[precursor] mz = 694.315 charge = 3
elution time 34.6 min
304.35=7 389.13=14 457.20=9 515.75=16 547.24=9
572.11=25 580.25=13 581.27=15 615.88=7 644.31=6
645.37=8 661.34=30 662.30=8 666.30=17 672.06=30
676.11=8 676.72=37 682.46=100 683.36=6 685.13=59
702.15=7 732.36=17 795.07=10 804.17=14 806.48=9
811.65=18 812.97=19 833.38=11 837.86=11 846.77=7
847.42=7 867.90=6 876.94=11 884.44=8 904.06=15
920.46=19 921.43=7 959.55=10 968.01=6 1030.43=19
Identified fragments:
389.13: y3
457.20: b5
515.75: b11²⁺
547.24: y5
581.27: b12²⁺
615.88: b13-H2O²⁺
644.31: y6-NH3
645.37: b7
661.34: y6
662.30: y6 M+1
666.30: b14-H2O²⁺
732.36: y7
811.65: b17²⁺
812.97: y16²⁺
833.38: y8
837.86: b18-H2O²⁺
846.77: b18²⁺
867.90: y17-H2O²⁺
876.94: y17²⁺
904.06: b19²⁺
920.46: y9
921.43: y9 M+1
968.01: b20²⁺
1030.43: b11
Peptide candidates: {"AN(+0.98)AAQSTADQAMSTANSANQK": "favoured, 75%", "ANAAQ(+0.98)STADQAMSTANSANQK": "outside chance, 15%"}
The peaks do not settle the modification site.
Precursor neutral mass: 2079.923 Da

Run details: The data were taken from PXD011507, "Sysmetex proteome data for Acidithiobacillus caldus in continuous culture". The sample originates from Acidithiobacillus caldus. The proteins underwent trypsin digestion. Instrument: LTQ Orbitrap Elite, CID. MS2 resolution: low (0.5 m/z tolerance).